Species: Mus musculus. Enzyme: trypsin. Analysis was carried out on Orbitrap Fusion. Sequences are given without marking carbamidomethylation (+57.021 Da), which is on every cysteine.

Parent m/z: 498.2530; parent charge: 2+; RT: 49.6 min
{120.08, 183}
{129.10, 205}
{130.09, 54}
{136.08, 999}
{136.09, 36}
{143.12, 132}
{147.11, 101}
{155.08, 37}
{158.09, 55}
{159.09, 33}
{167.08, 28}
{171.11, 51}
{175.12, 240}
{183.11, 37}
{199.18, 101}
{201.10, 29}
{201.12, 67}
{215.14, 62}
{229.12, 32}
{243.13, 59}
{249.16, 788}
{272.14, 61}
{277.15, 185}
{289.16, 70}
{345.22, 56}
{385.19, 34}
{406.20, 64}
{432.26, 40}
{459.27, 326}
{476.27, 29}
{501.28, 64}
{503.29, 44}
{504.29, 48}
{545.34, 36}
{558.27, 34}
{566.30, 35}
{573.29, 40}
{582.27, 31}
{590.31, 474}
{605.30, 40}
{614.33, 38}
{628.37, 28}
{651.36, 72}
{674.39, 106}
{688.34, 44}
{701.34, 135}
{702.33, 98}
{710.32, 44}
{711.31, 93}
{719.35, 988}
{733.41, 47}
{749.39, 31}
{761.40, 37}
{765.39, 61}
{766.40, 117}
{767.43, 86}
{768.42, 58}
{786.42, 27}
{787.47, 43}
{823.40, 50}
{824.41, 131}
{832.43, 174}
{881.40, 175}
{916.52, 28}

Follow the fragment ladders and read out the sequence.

The neutral mass of the precursor (m/z 498.2530, 2+) is 994.491 Da.

y ions read from the C-terminal end; the starting point is water plus a proton (19.018):
y1 175.12: +156.10 = R
y2 289.16: +114.04 = N
y4 459.27: +170.11 = a gap that fits A + V, or G + L/I (order open)
y5 590.31: +131.04 = M
y6 719.35: +129.04 = E
y7 832.43: +113.08 = L/I
MH+ - last y ion: 163.07 = Y

b-ion ladder, read starting at the N-terminus, from a single proton (1.007):
b2 277.15: +276.14 = a gap that fits L/I + Y (order open)
b3 406.20: +129.05 = E

Putting the steps together: YLEM(170.11 Da)NR. This is not a full sequence. Read L as L or I.

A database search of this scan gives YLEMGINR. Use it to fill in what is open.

170.11: GI, 170.106 by calculation
Whole peptide: calculated 994.491 Da, measured 994.491.

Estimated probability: 0.99
Fragment annotation: 175.12 is y1, 289.16 is y2, 459.27 is y4, 590.31 is y5, 719.35 is y6, 832.43 is y7, 277.15 is b2, 406.20 is b3, 158.09 is y1-NH3, 272.14 is y2-NH3, 573.29 is y5-NH3, 701.34 is y6-H2O, 249.16 is a2, 143.12 is internal GI-CO, 171.11 is internal GI, 215.14 is internal LE-CO, 243.13 is internal LE, 136.08 is immonium Y